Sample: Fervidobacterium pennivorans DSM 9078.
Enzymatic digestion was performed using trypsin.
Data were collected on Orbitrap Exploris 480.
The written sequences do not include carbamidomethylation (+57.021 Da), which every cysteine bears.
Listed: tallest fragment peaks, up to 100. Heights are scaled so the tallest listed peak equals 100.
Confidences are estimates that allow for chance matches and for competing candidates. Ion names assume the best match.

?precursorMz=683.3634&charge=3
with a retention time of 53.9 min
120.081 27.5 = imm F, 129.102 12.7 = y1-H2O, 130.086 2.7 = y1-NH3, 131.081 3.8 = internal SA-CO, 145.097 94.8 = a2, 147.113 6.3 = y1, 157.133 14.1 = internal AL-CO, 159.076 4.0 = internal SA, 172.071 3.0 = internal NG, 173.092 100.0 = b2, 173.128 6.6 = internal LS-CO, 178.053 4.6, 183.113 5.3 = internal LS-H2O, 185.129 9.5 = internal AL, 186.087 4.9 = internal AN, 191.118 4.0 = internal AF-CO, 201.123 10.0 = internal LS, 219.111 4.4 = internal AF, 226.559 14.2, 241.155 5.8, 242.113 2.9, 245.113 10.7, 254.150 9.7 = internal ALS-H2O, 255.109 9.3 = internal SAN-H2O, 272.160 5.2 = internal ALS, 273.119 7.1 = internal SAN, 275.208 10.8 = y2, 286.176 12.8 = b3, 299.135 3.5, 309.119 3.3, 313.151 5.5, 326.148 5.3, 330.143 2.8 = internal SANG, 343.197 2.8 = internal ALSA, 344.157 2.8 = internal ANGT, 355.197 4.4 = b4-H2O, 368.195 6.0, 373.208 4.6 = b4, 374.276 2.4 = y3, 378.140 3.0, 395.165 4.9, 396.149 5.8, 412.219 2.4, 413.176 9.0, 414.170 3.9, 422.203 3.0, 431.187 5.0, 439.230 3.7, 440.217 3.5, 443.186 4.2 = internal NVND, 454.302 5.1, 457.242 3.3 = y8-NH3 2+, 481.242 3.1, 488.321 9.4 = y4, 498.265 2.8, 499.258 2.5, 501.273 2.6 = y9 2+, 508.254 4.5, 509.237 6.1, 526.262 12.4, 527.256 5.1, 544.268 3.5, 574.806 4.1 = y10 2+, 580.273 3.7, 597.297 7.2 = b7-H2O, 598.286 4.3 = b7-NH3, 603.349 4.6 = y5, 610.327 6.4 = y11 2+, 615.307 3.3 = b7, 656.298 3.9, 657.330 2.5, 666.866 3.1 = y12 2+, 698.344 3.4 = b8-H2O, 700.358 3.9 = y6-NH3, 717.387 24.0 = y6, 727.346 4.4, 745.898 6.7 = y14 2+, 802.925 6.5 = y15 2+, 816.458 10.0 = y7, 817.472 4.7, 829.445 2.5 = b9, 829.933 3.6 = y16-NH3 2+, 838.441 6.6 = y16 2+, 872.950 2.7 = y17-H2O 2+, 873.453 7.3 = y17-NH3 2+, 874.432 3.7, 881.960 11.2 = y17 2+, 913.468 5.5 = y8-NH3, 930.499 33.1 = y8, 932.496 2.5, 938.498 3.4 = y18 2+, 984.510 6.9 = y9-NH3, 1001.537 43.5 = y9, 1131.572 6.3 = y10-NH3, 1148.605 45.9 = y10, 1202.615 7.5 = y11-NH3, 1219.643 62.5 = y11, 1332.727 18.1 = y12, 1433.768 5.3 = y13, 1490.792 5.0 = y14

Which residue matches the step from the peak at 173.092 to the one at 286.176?
The match is leucine or isoleucine (L/I): gap 113.084, residue mass 113.084.

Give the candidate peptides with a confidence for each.
TALSANGTIAFANVNDNVKK - firm

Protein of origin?
Anti-sigma factor antagonist (Ferpe_0995, H9UC61), residues 67 to 86.